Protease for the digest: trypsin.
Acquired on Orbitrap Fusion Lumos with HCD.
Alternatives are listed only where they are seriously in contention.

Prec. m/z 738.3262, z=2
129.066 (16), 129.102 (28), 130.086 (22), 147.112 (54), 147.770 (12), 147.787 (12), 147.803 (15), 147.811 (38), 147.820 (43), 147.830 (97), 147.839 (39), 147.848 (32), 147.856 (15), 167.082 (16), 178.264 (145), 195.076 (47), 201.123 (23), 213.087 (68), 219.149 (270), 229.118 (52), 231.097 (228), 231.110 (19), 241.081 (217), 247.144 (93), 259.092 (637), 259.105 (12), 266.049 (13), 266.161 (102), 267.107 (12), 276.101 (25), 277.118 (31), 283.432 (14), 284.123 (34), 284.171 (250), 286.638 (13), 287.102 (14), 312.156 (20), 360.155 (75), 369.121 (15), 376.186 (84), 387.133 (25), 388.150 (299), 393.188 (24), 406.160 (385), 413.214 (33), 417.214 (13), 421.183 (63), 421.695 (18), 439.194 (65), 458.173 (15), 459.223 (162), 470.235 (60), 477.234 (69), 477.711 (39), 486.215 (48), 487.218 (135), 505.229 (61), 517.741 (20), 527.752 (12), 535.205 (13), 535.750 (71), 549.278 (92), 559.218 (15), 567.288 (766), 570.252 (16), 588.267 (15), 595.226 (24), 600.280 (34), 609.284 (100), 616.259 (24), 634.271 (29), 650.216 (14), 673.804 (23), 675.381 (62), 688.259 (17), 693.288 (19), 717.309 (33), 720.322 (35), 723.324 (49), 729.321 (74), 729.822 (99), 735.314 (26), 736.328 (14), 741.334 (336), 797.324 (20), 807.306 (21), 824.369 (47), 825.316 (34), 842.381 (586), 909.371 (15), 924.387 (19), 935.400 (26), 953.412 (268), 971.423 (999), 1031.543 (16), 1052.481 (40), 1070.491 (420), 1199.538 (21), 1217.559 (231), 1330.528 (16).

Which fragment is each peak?
147.112  y1+ +K
284.171  y2+ +H
413.214  y3+ +E
470.235  y4+ +G
567.288  y5+ +P
741.334  y6+ +C(pam)
842.381  y7+ +T
421.695  y7++
971.423  y8+ +E
486.215  y8++
1070.491  y9+ +V
535.750  y9++
1217.559  y10+ +F
609.284  y10++
673.804  y11++ +E
259.092  b2+ +EE
406.160  b3+ +F
505.229  b4+ +V
634.271  b5+ +E
735.314  b6+ +T
909.371  b7+ +C(pam)
129.102  y1-H2O+
130.086  y1-NH3+
266.161  y2-H2O+
549.278  y5-H2O+
723.324  y6-H2O+
824.369  y7-H2O+
953.412  y8-H2O+
1052.481  y9-H2O+
600.280  y10-H2O++
241.081  b2-H2O+
388.150  b3-H2O+
487.218  b4-H2O+
616.259  b5-H2O+
717.309  b6-H2O+
231.097  a2+
477.234  a4+
729.321  precursor-H2O++
201.123  internal VE-CO
219.149  internal FV-CO
229.118  internal VE
247.144  internal FV
267.107  internal EH
276.101  internal TC(pam)
277.118  internal EF
284.123  internal PGE
376.186  internal EFV
421.183  internal PGEH
458.173  internal C(pam)PGE
729.822  precursor-H2O++ 13C

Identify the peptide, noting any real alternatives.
{"EEFVETC(pam)PGEHK": "highly likely, 90%"}

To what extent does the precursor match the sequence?
The m/z calculates to 738.3272, so the error is -1.4 ppm.

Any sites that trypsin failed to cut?
No site was missed.